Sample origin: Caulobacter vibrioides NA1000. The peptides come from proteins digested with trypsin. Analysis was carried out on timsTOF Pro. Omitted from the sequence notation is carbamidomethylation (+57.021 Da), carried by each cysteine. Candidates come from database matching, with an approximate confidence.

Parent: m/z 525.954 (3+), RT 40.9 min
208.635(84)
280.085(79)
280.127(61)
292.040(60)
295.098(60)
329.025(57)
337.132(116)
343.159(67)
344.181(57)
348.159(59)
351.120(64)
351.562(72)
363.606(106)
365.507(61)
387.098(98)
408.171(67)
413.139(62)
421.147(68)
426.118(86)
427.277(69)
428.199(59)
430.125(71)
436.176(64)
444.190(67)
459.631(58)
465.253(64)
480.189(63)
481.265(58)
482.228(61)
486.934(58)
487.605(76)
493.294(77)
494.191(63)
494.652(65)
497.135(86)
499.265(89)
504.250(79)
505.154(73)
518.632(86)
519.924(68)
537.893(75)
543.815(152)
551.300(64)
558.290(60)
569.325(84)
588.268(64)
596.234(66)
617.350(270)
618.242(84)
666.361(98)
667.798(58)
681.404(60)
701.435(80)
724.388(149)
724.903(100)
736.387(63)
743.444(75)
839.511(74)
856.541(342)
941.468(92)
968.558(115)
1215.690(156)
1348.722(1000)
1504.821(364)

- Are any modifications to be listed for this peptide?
  None.

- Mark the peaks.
  743.44 (y6+) | 856.54 (y7+) | 493.29 (y8++) | 543.82 (y9++) | 617.35 (y10++) | 1348.72 (y11+) | 724.39 (y12++) | 1504.82 (y13+) | 343.16 (b4+) | 427.28 (y3-NH3+) | 839.51 (y7-NH3+) | 968.56 (y8-NH3+) | 1215.69 (y10-H2O+) | 666.36 (y11-NH3++) | 344.18 (int TEL)

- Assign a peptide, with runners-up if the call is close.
  AGVDFTELEVALRR [high, 99%]

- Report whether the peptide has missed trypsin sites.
  1 missed: after R13.